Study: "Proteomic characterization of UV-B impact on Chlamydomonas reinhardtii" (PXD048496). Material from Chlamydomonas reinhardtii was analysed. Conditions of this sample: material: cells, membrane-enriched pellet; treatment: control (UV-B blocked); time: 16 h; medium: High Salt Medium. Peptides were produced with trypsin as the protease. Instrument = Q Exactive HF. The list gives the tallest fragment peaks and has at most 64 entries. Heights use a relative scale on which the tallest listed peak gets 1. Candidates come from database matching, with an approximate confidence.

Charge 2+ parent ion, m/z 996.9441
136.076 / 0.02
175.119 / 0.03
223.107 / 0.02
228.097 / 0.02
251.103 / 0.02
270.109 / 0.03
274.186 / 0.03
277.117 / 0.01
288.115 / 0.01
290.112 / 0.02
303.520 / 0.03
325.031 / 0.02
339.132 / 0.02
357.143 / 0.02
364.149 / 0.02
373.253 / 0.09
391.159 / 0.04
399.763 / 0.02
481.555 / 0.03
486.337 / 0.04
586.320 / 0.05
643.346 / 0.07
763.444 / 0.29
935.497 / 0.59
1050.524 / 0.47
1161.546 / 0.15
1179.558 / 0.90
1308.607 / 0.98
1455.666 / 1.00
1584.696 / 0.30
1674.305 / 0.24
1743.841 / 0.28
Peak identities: {"175.119": "y1 +R", "274.186": "y2 +V", "373.253": "y3 +V", "486.337": "y4 +I", "763.444": "y6 +NY", "935.497": "y8 +GD", "1050.524": "y9 +D", "1179.558": "y10 +E", "1308.607": "y11 +E", "1455.666": "y12 +F", "1584.696": "y13 +E", "251.103": "b2 +YS", "1161.546": "y10-H2O", "290.112": "b3-H2O", "391.159": "b4-H2O", "223.107": "a2", "277.117": "int EF", "136.076": "immonium Y"}
Candidates:
#1 YSGTEFEEDGDNYIVVR | 99%
Chemical formula: C87H125N21O33 | Calculated monoisotopic mass: 1991.8749 Da | Precursor error: -0.6 ppm | Cleavages seen: 12 of 16 | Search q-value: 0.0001 | Protein: 20 kDa chaperonin, chloroplastic (CHLRE_08g358562v5, A0A2K3DG79) | Organism: Chlamydomonas reinhardtii | Order not fixed by the main ion series: Y1-S2, G3-T4, G10-D11, N12-Y13